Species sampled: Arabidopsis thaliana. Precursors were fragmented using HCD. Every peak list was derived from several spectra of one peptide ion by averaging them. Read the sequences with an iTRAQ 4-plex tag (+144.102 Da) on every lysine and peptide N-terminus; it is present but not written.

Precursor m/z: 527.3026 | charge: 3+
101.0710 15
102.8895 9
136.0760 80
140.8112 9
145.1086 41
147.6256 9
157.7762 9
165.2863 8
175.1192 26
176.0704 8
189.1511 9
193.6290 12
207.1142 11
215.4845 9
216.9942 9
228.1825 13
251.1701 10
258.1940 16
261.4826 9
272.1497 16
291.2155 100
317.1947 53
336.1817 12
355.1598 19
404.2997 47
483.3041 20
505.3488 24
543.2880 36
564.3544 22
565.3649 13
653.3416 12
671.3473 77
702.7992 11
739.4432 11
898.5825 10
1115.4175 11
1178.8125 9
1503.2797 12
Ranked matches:
#1 ATPEQVAAYTLK (very high, 99%)
Matched intensity: 62%; Source protein: Fructose-bisphosphate aldolase 2, chloroplastic (FBA2, Q944G9); Position in protein: 281-292; Species: Arabidopsis thaliana; Residues whose order the peaks leave open: A1-T2, P3-E4, V6-A7, A8-Y9
Explained peaks: 291.22: y1, 136.08: immonium Y, 671.35: b5, 317.19: b2, 404.30: y2, 145.11: whole tag, 543.29: b4, 505.35: y3, 355.16: PEQ internal, 101.07: immonium Q, 653.34: b5-H2O, 739.44: y5